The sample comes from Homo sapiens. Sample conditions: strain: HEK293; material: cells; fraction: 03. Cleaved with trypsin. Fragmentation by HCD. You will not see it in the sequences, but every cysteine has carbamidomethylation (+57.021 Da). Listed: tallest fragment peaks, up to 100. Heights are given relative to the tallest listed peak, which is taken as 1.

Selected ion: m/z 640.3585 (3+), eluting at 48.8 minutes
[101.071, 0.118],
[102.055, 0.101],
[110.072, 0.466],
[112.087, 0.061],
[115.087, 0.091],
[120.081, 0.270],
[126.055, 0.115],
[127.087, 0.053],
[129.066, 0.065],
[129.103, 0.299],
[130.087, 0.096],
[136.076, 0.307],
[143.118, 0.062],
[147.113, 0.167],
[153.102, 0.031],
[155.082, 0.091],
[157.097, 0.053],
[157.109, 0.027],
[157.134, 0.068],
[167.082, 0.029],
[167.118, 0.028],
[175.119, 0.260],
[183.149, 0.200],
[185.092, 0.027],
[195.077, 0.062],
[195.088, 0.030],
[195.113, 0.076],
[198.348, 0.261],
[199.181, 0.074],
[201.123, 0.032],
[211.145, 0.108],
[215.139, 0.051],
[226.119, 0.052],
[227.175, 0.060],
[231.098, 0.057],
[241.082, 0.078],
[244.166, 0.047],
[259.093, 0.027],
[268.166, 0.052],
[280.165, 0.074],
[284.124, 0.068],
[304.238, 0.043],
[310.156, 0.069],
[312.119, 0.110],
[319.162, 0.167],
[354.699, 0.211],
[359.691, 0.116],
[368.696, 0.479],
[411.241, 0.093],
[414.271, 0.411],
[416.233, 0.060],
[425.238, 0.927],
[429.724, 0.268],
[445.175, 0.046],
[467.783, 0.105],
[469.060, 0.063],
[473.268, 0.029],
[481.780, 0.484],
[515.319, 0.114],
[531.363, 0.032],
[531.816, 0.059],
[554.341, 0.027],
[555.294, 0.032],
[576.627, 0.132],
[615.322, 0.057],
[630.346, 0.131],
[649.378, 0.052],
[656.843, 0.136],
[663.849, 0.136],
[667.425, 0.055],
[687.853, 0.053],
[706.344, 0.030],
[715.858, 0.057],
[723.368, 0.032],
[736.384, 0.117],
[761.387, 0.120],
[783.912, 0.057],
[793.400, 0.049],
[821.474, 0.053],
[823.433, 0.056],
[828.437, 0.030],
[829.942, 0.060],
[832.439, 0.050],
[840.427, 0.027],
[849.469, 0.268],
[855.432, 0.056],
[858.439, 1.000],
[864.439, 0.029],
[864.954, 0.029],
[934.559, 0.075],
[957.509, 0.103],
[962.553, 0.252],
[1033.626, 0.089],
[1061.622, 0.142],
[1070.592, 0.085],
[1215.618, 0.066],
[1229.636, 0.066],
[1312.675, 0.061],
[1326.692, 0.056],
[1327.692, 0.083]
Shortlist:
#1 HRQQSVLLVPMDTPGIK (0.99)
PTMs: none | Chemical formula: C84H143N25O24S | Calculated monoisotopic mass: 1918.0459 Da | Precursor error: +4.1 ppm | Backbone bonds with an ion: 10 of 16 | Species: Homo sapiens | Precursor neutral mass: 1918.054 Da
Assignments:
147.113	y1
414.271	y4
515.319	y5
630.346	y6
761.387	y7
858.439	y8
429.724	y8 2+
957.509	y9
1070.592	y10
319.162	b5 2+
736.384	b6
368.696	b6 2+
849.469	b7
425.238	b7 2+
962.553	b8
481.780	b8 2+
1061.622	b9
129.103	y1-H2O
130.087	y1-NH3
840.427	y8-H2O
310.156	b5-H2O 2+
359.691	b6-H2O 2+
832.439	b7-NH3
416.233	b7-H2O 2+
473.268	b8-NH3 2+
821.474	a7
934.559	a8
1033.626	a9
127.087	int(PG-CO)
155.082	int(PG)
199.181	int(LL-CO)
227.175	int(LL)
268.166	int(PGI)
445.175	int(PMDT)
101.071	immonium Q
110.072	immonium H
112.087	immonium R-NH3